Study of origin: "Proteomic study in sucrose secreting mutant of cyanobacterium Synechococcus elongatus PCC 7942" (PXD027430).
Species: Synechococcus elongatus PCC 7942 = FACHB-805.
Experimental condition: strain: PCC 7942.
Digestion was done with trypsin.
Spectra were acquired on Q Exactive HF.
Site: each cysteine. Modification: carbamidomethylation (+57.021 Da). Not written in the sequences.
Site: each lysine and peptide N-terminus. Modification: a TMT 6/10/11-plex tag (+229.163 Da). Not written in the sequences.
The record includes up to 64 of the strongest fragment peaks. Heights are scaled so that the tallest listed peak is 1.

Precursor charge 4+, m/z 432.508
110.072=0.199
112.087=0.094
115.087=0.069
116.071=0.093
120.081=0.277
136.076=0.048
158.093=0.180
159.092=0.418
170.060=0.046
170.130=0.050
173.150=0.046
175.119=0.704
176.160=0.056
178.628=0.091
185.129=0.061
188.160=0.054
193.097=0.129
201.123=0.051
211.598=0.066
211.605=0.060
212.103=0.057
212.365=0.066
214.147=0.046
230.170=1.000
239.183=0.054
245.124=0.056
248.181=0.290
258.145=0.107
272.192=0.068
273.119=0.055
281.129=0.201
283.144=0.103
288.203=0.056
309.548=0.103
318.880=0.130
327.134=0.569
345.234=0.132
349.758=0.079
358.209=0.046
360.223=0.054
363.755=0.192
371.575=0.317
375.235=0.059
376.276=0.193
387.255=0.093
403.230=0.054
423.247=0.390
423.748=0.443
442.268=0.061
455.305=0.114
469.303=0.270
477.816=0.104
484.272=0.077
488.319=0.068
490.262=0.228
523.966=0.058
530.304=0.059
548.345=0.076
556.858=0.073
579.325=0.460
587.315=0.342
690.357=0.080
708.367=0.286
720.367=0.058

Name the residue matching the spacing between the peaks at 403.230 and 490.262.
The gap amounts to 87.032; the matching residue is serine (S) at residue mass 87.032.

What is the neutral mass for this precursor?
From (m/z − 1.00728) × 4 we get 1726.003 Da.

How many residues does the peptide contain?
Residues: 10.

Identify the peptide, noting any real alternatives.
RKPNWPSLDR (99%)

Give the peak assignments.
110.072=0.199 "unassigned"
112.087=0.094 "imm(R-NH3)"
115.087=0.069 "unassigned"
116.071=0.093 "unassigned"
120.081=0.277 "unassigned"
136.076=0.048 "unassigned"
158.093=0.180 "y1-NH3"
159.092=0.418 "imm(W)"
170.060=0.046 "unassigned"
170.130=0.050 "unassigned"
173.150=0.046 "unassigned"
175.119=0.704 "y1"
176.160=0.056 "unassigned"
178.628=0.091 "unassigned"
185.129=0.061 "unassigned"
188.160=0.054 "unassigned"
193.097=0.129 "unassigned"
201.123=0.051 "unassigned"
211.598=0.066 "unassigned"
211.605=0.060 "unassigned"
212.103=0.057 "unassigned"
212.365=0.066 "unassigned"
214.147=0.046 "unassigned"
230.170=1.000 "intact tag"
239.183=0.054 "unassigned"
245.124=0.056 "unassigned"
248.181=0.290 "unassigned"
258.145=0.107 "unassigned"
272.192=0.068 "unassigned"
273.119=0.055 "y2-NH3"
281.129=0.201 "unassigned"
283.144=0.103 "unassigned"
288.203=0.056 "unassigned"
309.548=0.103 "unassigned"
318.880=0.130 "b4+++"
327.134=0.569 "unassigned"
345.234=0.132 "unassigned"
349.758=0.079 "unassigned"
358.209=0.046 "unassigned"
360.223=0.054 "unassigned"
363.755=0.192 "b2-NH3++"
371.575=0.317 "unassigned"
375.235=0.059 "unassigned"
376.276=0.193 "unassigned"
387.255=0.093 "unassigned"
403.230=0.054 "y3"
423.247=0.390 "unassigned"
423.748=0.443 "unassigned"
442.268=0.061 "b7+++"
455.305=0.114 "unassigned"
469.303=0.270 "b4-NH3++"
477.816=0.104 "b4++"
484.272=0.077 "unassigned"
488.319=0.068 "unassigned"
490.262=0.228 "y4"
523.966=0.058 "unassigned"
530.304=0.059 "unassigned"
548.345=0.076 "unassigned"
556.858=0.073 "unassigned"
579.325=0.460 "unassigned"
587.315=0.342 "y5"
690.357=0.080 "unassigned"
708.367=0.286 "unassigned"
720.367=0.058 "unassigned"

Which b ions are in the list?
b4 and b7.

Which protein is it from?
TPR repeat (Synpcc7942_0910, Q31PS9), residues 125 to 134.

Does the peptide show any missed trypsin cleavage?
Yes: after R1 (1 in all).

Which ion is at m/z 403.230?
Assignment for m/z 403.230: y3, i.e. the last 3 residues (LDR), charge 1+.